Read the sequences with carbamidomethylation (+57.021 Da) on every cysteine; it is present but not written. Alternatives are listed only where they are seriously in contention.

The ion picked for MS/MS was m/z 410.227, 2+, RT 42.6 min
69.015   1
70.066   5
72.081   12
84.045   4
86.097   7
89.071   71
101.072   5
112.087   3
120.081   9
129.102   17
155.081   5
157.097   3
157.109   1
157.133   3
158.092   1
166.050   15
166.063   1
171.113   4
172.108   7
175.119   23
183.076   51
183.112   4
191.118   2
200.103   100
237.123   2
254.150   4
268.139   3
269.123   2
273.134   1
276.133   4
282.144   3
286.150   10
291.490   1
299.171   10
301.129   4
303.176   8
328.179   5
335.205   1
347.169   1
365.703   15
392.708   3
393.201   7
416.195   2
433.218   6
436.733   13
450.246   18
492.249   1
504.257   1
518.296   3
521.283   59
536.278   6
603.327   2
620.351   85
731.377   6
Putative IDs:
1. AQVAFQR, 0.99
Mods: none; Monoisotopic mass: 818.4399 Da; Bond coverage: 5 of 6; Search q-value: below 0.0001; Species: Pseudomonas aeruginosa; Measured neutral mass: 818.439 Da; Order taken from the database: A1-Q2
Annotation: b2 (200.103); y5 (620.351); y4 (521.283); b2-NH3 (183.076); y1 (175.119); y3 (450.246); V immonium (72.081); y2-NH3 (286.150); b3 (299.171); F immonium (120.081); y2 (303.176); a2 (172.108); y6-NH3 (731.377); y3-NH3 (433.218); Q immonium (101.072); internal FQ (276.133); Q-NH3 immonium (84.045); internal VA (171.113); b3-NH3 (282.144); R-NH3 immonium (112.087); y5-NH3 (603.327); y4-NH3 (504.257); internal AFQ (347.169); y1-NH3 (158.092); y1-H2O (157.109)

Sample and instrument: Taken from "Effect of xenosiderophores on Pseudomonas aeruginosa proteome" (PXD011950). Biological source: Pseudomonas aeruginosa PAO1. Protease for the digest: trypsin. The data come from Q Exactive.